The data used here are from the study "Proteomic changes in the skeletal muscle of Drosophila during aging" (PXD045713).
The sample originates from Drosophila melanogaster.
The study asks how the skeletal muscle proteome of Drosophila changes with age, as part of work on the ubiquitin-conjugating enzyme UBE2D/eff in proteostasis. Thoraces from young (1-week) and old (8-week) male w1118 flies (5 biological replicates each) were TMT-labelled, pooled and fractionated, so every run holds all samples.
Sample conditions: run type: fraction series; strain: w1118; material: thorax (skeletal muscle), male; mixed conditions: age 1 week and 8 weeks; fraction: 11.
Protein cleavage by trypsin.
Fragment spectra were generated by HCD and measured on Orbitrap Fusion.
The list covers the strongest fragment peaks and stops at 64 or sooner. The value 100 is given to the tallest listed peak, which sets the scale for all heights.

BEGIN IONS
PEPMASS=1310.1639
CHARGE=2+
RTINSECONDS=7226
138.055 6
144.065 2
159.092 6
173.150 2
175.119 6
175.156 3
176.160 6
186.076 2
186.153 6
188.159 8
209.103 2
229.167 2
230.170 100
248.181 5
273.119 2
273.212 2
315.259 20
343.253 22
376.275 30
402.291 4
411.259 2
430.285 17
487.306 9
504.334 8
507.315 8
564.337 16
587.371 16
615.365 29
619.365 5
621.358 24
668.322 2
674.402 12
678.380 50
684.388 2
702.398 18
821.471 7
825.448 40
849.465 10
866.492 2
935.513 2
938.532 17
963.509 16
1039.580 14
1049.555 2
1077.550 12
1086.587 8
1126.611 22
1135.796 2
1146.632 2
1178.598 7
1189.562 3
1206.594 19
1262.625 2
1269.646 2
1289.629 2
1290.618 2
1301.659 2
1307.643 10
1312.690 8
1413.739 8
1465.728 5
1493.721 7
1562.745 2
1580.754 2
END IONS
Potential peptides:
1. [TMT6plex]-LSGQSFNNETWSTLFGGGMK[TMT6plex] (high, 99%)
Theoretical neutral mass: 2618.3205 Da | Matched intensity: 87% | Bond coverage: 19 of 19 | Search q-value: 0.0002 | Protein: Uncharacterized protein DmX (Rbcn-3A, Q24593) | Residues: 2716-2735 | Neutral mass: 2618.313 Da
Interpreted peaks: {"159.09": "imm(W)", "230.17": "tag ion", "273.12": "internal SGQ", "315.26": "a1", "343.25": "b1", "376.28": "y1", "402.29": "a2", "430.29": "b2", "487.31": "b3", "507.32": "y2", "564.34": "y3", "587.37": "a4", "615.37": "b4", "621.36": "y4", "674.40": "a5", "678.38": "y5", "684.39": "b5-H2O", "702.40": "b5", "821.47": "a6", "825.45": "y6", "849.47": "b6", "935.51": "a7", "938.53": "y7", "963.51": "b7", "1039.58": "y8", "1049.56": "a8", "1077.55": "b8", "1126.61": "y9", "1178.60": "a9", "1189.56": "b9-NH3", "1206.59": "b9", "1289.63": "b10-H2O", "1290.62": "b10-NH3", "1301.66": "parent-NH3^2", "1307.64": "b10", "1312.69": "y10", "1413.74": "y11", "1465.73": "a11", "1493.72": "b11", "1562.75": "b12-H2O", "1580.75": "b12"}